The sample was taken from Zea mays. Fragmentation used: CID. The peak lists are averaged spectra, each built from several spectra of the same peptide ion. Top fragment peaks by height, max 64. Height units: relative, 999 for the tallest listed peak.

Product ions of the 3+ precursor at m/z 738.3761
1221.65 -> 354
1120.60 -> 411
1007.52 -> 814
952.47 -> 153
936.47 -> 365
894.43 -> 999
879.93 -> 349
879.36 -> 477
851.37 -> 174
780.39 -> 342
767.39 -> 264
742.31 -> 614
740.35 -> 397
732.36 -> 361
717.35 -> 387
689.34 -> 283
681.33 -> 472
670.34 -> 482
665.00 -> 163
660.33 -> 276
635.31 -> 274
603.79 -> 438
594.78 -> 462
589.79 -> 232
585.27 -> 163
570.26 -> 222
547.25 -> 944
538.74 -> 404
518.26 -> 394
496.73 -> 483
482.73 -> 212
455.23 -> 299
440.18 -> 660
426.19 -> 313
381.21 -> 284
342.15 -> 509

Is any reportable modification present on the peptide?
Nope.

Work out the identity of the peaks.
y7 (894.43) | b10(2+) (547.25) | y8 (1007.52) | b8(2+) (440.18) | b7 (742.31) | b3 (342.15) | b9(2+) (496.73) | y17(3+) (670.34) | b8 (879.36) | y5 (681.33) | b11-H2O(2+) (594.78) | b11(2+) (603.79) | y9 (1120.60) | y4 (518.26) | b13(2+) (717.35) | y16(2+) (936.47) | parent-H2O(3+) (732.36) | y10 (1221.65) | y15(2+) (879.93) | y6 (780.39) | b4 (455.23) | y3 (381.21) | y18(3+) (689.34) | b12(2+) (660.33) | b5 (570.26) | a8 (851.37) | b17(2+) (952.47)

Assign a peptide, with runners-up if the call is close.
FGHIDGDHLTLLNVYHAYK (confidence 99%)